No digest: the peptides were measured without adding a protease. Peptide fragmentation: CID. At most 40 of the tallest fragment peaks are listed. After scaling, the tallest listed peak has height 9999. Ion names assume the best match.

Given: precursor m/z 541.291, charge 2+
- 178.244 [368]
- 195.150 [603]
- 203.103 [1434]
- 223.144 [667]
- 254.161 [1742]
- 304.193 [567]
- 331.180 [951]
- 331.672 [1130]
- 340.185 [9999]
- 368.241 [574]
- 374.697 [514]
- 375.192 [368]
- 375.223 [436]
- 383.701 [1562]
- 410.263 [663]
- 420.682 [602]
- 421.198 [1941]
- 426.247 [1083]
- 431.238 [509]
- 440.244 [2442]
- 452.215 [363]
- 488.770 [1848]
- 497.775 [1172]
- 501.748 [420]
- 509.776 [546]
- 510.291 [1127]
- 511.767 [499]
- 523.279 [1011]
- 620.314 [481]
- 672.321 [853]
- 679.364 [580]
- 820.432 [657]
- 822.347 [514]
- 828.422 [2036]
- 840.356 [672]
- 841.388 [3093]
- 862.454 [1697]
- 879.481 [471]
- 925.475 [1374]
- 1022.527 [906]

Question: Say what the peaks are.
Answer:
203.103,y2
254.161,b2
331.180,b6-H2O 2+
331.672,b6-NH3 2+
340.185,b6 2+
374.697,b7-H2O 2+
375.192,b7-NH3 2+
383.701,b7 2+
410.263,b3
431.238,b8-H2O 2+
440.244,b8 2+
488.770,b9 2+
672.321,y7
679.364,b6
828.422,y8
862.454,b8-NH3
879.481,b8
925.475,y9

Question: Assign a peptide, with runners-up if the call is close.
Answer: RPRPGDSLPS
Estimated confidence: very high, 99%

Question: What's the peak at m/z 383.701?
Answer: The ion b7 2+ accounts for m/z 383.701: the first 7 residues (RPRPGDS), charge 2+.

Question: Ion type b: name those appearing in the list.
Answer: b2, b3, b6, b7, b8 and b9.